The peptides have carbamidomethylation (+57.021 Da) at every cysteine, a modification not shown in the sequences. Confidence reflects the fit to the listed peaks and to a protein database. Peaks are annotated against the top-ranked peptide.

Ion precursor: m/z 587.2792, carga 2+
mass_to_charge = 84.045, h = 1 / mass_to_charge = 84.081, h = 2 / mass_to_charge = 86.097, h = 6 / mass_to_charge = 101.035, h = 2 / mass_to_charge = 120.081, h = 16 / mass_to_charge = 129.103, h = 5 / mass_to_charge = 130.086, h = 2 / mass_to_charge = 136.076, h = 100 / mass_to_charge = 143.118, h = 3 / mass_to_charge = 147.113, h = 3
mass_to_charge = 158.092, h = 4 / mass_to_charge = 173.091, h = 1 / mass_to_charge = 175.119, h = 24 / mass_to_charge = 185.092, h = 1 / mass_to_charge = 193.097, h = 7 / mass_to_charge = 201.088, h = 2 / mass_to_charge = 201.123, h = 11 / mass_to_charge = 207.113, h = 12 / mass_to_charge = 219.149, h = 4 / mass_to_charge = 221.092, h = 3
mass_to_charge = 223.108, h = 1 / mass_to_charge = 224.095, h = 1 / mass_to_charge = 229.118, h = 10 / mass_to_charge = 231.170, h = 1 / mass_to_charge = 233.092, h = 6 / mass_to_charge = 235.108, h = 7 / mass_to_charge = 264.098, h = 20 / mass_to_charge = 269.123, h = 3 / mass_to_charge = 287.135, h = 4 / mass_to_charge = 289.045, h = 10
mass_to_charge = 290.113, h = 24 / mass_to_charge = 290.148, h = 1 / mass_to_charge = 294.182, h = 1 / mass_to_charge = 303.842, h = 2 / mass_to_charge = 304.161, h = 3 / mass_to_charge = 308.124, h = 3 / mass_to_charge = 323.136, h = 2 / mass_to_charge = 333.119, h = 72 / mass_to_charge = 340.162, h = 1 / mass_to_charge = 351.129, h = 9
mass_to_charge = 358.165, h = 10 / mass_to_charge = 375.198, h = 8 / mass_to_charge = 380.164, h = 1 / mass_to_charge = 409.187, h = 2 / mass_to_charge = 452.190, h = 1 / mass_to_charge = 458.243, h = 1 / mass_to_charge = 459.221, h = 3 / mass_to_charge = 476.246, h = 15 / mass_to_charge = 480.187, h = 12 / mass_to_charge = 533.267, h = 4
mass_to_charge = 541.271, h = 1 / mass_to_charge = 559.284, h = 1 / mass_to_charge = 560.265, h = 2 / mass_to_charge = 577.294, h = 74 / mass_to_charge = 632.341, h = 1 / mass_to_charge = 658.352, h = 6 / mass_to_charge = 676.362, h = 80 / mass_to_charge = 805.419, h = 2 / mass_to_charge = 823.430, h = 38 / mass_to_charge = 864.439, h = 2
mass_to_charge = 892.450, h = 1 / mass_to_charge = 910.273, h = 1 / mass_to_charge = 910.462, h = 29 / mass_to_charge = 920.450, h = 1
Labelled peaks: 175.119 (y1 +R); 304.161 (y2 +E); 375.198 (y3 +A); 476.246 (y4 +T); 577.294 (y5 +T); 676.362 (y6 +V); 823.430 (y7 +F); 910.462 (y8 +S); 101.035 (b1 +(+43.01)-G); 264.098 (b2 +Y); 351.129 (b3 +S); 158.092 (y1-NH3); 287.135 (y2-NH3); 459.221 (y4-NH3); 559.284 (y5-H2O); 560.265 (y5-NH3); 658.352 (y6-H2O); 805.419 (y7-H2O); 892.450 (y8-H2O); 333.119 (b3-H2O); 480.187 (b4-H2O); 323.136 (a3); 173.091 (TA internal); 201.088 (AE internal); 201.123 (VT internal); 207.113 (SF-CO internal); 235.108 (SF internal); 84.045 (imm(E-H2O)); 120.081 (imm(F)); 136.076 (imm(Y))
Possible peptides:
1. (+43.01)-GYSFVTTAER, probability 0.90
Molecular formula: C51H76N14O18 | Share of listed intensity explained: 82% | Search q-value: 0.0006 | Measured neutral mass: 1172.544 Da

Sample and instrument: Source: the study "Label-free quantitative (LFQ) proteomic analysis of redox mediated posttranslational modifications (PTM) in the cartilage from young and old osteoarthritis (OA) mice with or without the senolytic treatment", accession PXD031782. Species sampled: Mus musculus. Experimental condition: strain: C57BL/6; material: knee joint cartilage; health: osteoarthritis (anterior cruciate ligament transection). The peptides result from digestion with trypsin. The peptides were measured on Q Exactive HF.